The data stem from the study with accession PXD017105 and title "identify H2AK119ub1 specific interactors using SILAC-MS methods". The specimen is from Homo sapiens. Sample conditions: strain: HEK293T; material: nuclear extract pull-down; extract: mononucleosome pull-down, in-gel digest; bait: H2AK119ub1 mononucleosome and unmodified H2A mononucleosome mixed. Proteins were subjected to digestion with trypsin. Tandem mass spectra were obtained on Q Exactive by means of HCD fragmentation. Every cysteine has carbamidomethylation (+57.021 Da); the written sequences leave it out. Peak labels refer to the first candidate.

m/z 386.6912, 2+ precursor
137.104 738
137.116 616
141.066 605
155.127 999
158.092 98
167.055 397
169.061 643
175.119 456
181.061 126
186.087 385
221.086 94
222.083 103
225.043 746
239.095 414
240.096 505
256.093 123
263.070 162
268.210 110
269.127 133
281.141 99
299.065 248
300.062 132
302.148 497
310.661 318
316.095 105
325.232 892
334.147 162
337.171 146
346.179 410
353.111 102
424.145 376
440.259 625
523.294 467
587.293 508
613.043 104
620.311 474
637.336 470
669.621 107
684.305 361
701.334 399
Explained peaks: y1-H2O (137.12); y1 (155.13); a2 (158.09); b2-NH3 (169.06); b2 (186.09); y2 (268.21); b3-NH3 (316.10); y3 (325.23); y4 (440.26); y5-CH4SO (523.29); y5 (587.29); y6-CH4SO (637.34); y6-NH3 (684.31); y6 (701.33)
Proposed peptides:
* ANM(ox)DGLK(+8)	0.99
PTMs: oxidation on M3 and a heavy SILAC label on K7 | Monoisotopic mass: 771.3676 Da | Intensity explained: 46% | Backbone bonds with an ion: 6 of 6 | Organism: Homo sapiens | Residues whose order the peaks leave open: none